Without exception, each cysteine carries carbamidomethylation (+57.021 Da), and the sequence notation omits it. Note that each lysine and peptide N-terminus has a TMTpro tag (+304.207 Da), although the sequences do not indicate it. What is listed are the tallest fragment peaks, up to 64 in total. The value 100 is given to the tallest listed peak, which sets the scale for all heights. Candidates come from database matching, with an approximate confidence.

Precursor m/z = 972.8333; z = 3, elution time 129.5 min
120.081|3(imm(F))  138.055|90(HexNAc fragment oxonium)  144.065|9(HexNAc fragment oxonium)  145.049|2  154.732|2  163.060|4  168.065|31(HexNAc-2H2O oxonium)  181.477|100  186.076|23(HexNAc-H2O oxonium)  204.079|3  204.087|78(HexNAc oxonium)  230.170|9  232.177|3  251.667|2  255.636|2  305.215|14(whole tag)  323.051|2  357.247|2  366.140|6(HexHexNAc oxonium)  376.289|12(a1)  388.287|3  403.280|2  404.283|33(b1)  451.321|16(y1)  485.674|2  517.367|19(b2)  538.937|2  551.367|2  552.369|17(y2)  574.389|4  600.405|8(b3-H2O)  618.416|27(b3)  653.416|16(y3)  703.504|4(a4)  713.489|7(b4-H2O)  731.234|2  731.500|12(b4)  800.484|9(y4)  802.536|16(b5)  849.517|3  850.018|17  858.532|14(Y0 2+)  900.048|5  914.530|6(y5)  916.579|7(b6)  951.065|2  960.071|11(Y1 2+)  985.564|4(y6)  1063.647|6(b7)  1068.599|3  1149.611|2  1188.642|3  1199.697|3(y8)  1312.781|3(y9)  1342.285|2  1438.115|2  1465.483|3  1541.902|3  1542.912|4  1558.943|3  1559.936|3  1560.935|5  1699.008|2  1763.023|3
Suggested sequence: VLTLANFTTK, glycosylated (about 1200 Da of glycan, composition uncertain)
Confidence in the match: fairly high, 90%

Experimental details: Species listed for the study: Homo sapiens and Mus musculus. Sample details: run type: fraction series; material: hippocampus; tmt channels: wild type and Crbn knockout mice (4 each); fraction: 4. The digest was prepared with trypsin. Spectra were acquired by HCD fragmentation; the instrument was Orbitrap Eclipse.